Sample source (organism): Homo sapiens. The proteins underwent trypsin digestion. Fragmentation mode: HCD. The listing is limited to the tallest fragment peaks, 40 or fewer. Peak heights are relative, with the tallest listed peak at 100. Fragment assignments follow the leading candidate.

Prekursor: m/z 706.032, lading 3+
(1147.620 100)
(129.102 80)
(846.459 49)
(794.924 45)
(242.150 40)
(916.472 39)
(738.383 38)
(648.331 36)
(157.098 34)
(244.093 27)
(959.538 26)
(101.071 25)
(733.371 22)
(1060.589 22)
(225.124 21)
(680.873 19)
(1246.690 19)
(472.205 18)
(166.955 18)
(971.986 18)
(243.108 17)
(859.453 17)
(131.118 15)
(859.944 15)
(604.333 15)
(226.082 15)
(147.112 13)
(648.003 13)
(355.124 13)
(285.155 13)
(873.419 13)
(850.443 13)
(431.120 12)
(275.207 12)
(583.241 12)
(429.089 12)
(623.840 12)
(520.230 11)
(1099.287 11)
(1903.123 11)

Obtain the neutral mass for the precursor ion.
Result 2115.074 Da; calc: (m/z − 1.00728) × 3.

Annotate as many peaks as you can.
mz,ion
101.071,immonium Q
129.102,a1
147.112,y1
157.098,b1
226.082,internal-NE-H2O
243.108,internal-QN
244.093,internal-NE
275.207,y2
285.155,b2
472.205,internal-NELD
604.333,y5
623.840,y11²⁺
680.873,y12²⁺
733.371,y6
738.383,y13²⁺
794.924,y14²⁺
846.459,y7
850.443,y15-H2O²⁺
859.453,y15²⁺
916.472,y16²⁺
959.538,y8
971.986,y17-NH3²⁺
1060.589,y9
1147.620,y10
1246.690,y11

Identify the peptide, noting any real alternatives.
[Carbamyl]-LQNELDNVSTLLEEAEKK - 99%

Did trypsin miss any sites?
1, C-terminal to K17.